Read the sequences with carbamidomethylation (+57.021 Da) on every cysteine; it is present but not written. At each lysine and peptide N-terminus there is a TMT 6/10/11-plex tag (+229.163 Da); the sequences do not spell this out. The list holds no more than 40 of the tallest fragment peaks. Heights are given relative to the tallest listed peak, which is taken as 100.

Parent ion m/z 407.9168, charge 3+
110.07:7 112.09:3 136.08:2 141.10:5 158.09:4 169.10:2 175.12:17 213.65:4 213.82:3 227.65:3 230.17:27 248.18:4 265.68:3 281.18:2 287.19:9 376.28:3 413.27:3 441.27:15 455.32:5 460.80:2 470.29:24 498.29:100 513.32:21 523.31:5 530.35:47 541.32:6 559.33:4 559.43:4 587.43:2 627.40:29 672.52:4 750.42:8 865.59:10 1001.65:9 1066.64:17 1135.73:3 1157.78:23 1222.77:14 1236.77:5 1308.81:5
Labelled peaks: y1 +K (376.28); y3 +GP (530.35); y3++ (265.68); y4 +P (627.40); b1 +G (287.19); b3 +PG (441.27); b4 +G (498.29); y2-H2O (455.32); y3-NH3 (513.32); a3 (413.27); a4 (470.29); cleaved tag (230.17)
Best hit: GPGGPPGPK
Est. probability: 99%
Also possible: none close
Taxon: Homo sapiens | Neutral mass: 1220.729 Da | Cleavage: one end was not made by the enzyme | Residues the ladder does not order: P2-G3, G7-P8

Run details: Sample species: Homo sapiens. Enzyme used for proteolysis: trypsin. Which instrument? Q Exactive HF-X. These are deconvoluted peaks, so an ion of higher charge, the precursor included, can appear at its 1+ m/z.